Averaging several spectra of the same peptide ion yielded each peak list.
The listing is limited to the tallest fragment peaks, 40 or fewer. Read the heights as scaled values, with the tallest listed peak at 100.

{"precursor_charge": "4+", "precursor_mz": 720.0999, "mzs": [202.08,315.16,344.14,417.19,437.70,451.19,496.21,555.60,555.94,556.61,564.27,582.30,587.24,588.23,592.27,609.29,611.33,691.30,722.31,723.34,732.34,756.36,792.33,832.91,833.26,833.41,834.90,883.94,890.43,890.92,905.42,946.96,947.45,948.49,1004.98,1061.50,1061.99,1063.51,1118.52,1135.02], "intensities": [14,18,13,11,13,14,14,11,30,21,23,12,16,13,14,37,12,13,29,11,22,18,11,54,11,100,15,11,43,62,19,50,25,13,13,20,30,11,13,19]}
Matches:
* FFSNLFNDIDPQNIHSQKPHGMYK (90%)
Calculated mass: 2876.3704 Da; Matched intensity: 61%; Cleavages seen: 7 of 23; Order not fixed by the main ion series: F1-N4, N7-D8, P11-K18, P19-K24
Labelled peaks: 833.41 is y14++ isotope, 890.92 is y15++ isotope, 832.91 is y14++, 946.96 is y16++, 890.43 is y15++, 609.29 is b5, 1061.99 is y18++ isotope, 947.45 is y16++ isotope, 732.34 is y6, 1061.50 is y18++, 1135.02 is y19++, 756.36 is b6, 315.16 is internal SNL, 496.21 is b4, 592.27 is b5-NH3, 344.14 is internal DID, 555.60 is y14+++

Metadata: Sample source (organism): Zea mays. Spectra were acquired by CID fragmentation.